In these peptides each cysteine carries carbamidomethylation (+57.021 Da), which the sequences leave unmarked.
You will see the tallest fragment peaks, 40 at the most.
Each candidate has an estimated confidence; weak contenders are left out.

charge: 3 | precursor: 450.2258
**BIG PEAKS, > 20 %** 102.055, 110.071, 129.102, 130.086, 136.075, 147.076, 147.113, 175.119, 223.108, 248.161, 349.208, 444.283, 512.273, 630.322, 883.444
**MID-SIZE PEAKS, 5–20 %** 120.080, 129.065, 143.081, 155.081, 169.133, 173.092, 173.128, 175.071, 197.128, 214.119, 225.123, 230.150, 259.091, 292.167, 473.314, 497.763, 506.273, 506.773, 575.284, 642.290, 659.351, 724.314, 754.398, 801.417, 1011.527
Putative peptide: SSYKEELYTTK, firm
PTMs: none
Elemental formula: C60H93N13O22
Error: -0.2 ppm
Protein match: LsmAD domain-containing protein (TGME49_231440, S8F652)
Observed mass: 1347.656 Da
Order taken from the database: none
Identified fragments: 129.102 = y1-18, 136.075 = Imm-Y, 248.161 = y2, 147.113 = y1, 512.273 = y4, 102.055 = Imm-E, 147.076 = a2, 883.444 = y7, 349.208 = y3, 130.086 = y1-17, 175.071 = b2, 506.773 = y8^2 M+1, 754.398 = y6, 230.150 = y2-18, 506.273 = y8^2, 292.167 = internal-YK, 724.314 = b6, 1011.527 = y8, 259.091 = internal-EE, 497.763 = y8-17^2

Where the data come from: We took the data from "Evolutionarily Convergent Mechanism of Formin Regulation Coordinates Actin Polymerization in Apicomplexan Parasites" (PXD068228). Derived from Toxoplasma gondii ME49. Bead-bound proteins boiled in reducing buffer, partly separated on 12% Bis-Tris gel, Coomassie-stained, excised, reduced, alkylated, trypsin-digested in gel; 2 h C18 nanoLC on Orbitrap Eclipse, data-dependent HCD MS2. The sample: strain: ME49; extract: in-gel tryptic digest. Protein cleavage by trypsin. Instrument: Orbitrap Eclipse.